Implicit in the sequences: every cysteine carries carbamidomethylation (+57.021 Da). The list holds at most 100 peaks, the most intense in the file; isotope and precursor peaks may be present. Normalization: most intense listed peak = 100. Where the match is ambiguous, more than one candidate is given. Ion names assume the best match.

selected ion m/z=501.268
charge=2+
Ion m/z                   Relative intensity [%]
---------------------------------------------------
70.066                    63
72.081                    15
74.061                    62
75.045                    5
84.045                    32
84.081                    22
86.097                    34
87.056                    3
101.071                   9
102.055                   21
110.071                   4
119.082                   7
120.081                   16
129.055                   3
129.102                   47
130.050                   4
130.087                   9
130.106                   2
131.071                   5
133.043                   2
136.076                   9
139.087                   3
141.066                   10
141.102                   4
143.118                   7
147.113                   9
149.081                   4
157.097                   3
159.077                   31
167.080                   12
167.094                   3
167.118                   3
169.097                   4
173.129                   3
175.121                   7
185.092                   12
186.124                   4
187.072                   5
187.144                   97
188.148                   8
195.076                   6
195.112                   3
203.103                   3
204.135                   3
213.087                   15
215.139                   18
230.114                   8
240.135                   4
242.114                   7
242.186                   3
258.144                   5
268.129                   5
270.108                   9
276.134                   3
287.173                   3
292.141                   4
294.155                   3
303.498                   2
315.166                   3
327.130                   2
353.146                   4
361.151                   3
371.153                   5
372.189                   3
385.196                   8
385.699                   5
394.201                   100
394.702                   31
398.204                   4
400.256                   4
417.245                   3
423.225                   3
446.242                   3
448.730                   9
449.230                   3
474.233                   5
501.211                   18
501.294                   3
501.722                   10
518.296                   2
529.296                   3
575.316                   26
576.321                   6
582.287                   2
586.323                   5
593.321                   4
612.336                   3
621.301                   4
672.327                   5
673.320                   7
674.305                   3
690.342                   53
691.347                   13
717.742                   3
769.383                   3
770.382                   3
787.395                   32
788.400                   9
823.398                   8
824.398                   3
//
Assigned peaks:
* 175.121 = y1 +R
* 417.245 = y3 +IE
* 518.296 = y4 +T
* 575.316 = y5 +G
* 690.342 = y6 +N(deam)
* 787.395 = y7 +P
* 394.201 = y7^2
* 215.139 = b2 +TL
* 672.327 = y6-H2O
* 673.320 = y6-NH3
* 769.383 = y7-H2O
* 385.196 = y7-H2O^2
* 74.061 = a1
* 187.144 = a2
* 141.066 = internal GT-H2O
* 159.077 = internal GT
* 185.092 = internal PN(deam)-CO
* 213.087 = internal PN(deam)
* 270.108 = internal PN(deam)G
* 371.153 = internal PN(deam)GT
* 70.066 = imm P
* 84.045 = imm E-H2O
* 86.097 = imm L/I
* 102.055 = imm E
* 188.148 = a2 M+1
* 385.699 = y7-H2O^2 M+1
* 394.702 = y7^2 M+1
* 576.321 = y5 M+1
* 691.347 = y6 M+1
* 770.382 = y7-H2O M+1
* 788.400 = y7 M+1
Likeliest peptide: TLPN(deam)GTIER
Assignment confidence: near certain
Theoretical neutral mass: 1000.5189 Da
Intensity explained: 64%

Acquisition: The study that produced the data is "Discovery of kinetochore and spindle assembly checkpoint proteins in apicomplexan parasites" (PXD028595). Sample source (organism): Plasmodium berghei anka. The sample: strain: ANKA; extract: immunoprecipitation (on-bead digest). Measurements were performed with Q Exactive HF as the instrument.